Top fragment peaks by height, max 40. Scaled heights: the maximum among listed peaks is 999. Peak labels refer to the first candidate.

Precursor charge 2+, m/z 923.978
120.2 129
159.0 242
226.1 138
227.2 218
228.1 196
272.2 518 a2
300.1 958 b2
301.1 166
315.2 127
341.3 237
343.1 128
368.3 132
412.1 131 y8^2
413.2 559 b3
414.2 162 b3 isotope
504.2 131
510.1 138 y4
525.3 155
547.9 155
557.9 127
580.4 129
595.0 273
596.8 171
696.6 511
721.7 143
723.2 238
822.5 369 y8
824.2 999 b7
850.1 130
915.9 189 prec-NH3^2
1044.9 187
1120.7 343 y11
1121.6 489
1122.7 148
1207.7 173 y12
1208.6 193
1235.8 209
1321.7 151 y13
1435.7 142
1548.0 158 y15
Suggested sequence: WIILNSPSNPSGAAYTR
Estimated probability: 0.99
Mods: none; Theoretical neutral mass: 1845.9373 Da; Matched intensity: 48%; Bond coverage: 8 of 16; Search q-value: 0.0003; Stretches of unproven order: W1-I2, S8-N9, P10-A13, A14-R17

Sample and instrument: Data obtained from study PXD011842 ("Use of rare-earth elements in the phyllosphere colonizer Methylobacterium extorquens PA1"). The material is from Methylorubrum extorquens PA1. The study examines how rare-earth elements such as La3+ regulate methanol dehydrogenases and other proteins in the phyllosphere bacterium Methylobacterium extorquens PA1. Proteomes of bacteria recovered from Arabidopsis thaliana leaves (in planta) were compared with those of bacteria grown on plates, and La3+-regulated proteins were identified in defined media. Conditions of this sample: strain: PA1; material: bacterial cells. enzyme=trypsin. The mass spectrometer used was Orbitrap Fusion, with HCD as the fragmentation method. Fragment tolerance: 0.5 m/z.